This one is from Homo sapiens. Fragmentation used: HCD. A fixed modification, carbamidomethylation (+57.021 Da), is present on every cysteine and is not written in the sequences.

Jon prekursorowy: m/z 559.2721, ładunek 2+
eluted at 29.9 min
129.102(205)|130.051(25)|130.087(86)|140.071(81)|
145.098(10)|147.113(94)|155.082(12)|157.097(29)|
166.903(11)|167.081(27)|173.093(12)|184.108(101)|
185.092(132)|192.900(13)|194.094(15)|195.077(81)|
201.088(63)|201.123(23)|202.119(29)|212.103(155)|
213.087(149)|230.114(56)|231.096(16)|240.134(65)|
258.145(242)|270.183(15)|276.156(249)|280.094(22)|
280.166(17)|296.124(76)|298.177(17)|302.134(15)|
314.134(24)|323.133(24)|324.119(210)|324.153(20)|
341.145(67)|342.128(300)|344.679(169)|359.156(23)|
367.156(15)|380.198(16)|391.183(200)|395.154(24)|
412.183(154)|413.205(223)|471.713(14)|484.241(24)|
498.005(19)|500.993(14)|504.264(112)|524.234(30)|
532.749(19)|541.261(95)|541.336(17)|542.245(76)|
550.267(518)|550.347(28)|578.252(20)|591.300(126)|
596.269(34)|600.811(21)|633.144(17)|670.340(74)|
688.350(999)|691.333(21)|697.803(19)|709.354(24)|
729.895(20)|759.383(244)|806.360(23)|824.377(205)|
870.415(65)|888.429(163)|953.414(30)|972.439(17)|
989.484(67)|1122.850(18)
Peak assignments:
147.113,y1
276.156,y2
391.183,y3
504.264,y4
591.300,y5
688.350,y6
344.679,y6^2
759.383,y7
380.198,y7^2
888.429,y8
989.484,y9
230.114,b2
359.156,b3
129.102,y1-H2O
130.087,y1-NH3
258.145,y2-H2O
670.340,y6-H2O
870.415,y8-H2O
212.103,b2-H2O
213.087,b2-NH3
341.145,b3-H2O
342.128,b3-NH3
412.183,b4-H2O
596.269,b6-H2O
709.354,b7-H2O
824.377,b8-H2O
953.414,b9-H2O
202.119,a2
550.267,p-H2O^2
157.097,int PS-CO
167.081,int PS-H2O
173.093,int EA-CO
185.092,int PS
201.088,int EA
201.123,int SI
231.096,int TE
280.166,int PSI-H2O
298.177,int PSI
302.134,int TEA
413.205,int PSID
542.245,int PSIDE
Interpretation: QTEAPSIDEK
Match confidence: high
Lower-ranked matches: nothing close
Elemental formula: C46H76N12O20 | Share of listed intensity explained: 81% | Cleavages seen: 9 of 9 | Measured neutral mass: 1116.530 Da | Order not fixed by the main ion series: none